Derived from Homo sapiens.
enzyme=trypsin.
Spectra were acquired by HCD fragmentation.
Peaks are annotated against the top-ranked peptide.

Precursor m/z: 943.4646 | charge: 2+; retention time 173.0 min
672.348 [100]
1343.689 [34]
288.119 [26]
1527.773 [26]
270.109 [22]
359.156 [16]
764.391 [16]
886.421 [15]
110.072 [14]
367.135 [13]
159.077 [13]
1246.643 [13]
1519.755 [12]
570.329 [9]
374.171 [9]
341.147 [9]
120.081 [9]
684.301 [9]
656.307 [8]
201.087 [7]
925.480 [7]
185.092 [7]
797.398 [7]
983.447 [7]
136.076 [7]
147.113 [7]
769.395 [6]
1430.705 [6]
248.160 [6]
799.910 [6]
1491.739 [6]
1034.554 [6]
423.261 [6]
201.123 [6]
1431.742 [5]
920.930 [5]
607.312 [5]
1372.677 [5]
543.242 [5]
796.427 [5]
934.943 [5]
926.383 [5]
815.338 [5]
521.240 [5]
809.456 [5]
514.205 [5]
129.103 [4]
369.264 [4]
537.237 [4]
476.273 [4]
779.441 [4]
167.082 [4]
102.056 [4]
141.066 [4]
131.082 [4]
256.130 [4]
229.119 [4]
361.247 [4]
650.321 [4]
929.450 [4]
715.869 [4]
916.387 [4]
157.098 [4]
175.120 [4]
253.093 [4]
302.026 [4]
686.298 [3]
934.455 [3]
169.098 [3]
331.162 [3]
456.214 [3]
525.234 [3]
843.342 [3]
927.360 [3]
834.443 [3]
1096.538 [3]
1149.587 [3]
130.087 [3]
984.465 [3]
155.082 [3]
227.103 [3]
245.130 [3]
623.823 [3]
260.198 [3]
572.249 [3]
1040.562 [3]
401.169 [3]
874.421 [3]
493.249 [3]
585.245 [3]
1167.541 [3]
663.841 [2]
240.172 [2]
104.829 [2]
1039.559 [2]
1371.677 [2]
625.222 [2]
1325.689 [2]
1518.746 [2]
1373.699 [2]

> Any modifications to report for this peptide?
No reportable modification.

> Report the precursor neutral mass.
The calculation (m/z − 1.00728) × 2 returns 1884.915 Da.

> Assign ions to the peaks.
147.11 is y1 +K; 248.16 is y2 +T; 361.25 is y3 +I; 476.27 is y4 +D; 607.31 is y5 +M; 834.44 is y7 +NI; 1034.55 is y9 +SL; 1149.59 is y10 +D; 1246.64 is y11 +P; 623.82 is y11 2+; 1343.69 is y12 +P; 672.35 is y12 2+; 715.87 is y13 2+ +S; 1527.77 is y14 +P; 764.39 is y14 2+; 799.91 is y15 2+ +A; 159.08 is b2 +AS; 288.12 is b3 +E; 359.16 is b4 +A; 456.21 is b5 +P; 543.24 is b6 +S; 129.10 is y1-H2O; 130.09 is y1-NH3; 1325.69 is y12-H2O; 663.84 is y12-NH3 2+; 141.07 is b2-H2O; 270.11 is b3-H2O; 341.15 is b4-H2O; 525.23 is b6-H2O; 131.08 is a2; 331.16 is a4; 934.46 is prec-H2O 2+; 934.94 is prec-NH3 2+; 157.10 is PS-CO internal; 167.08 is PS-H2O internal; 169.10 is AP internal; 185.09 is PS internal; 201.09 is EA internal; 201.12 is SL internal; 229.12 is DI internal; 245.13 is IM internal; 256.13 is APS internal; 102.06 is immonium E

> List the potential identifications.
ASEAPSPPDSLNIMDITK
How sure: 99%
Also possible: none

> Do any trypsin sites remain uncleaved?
None.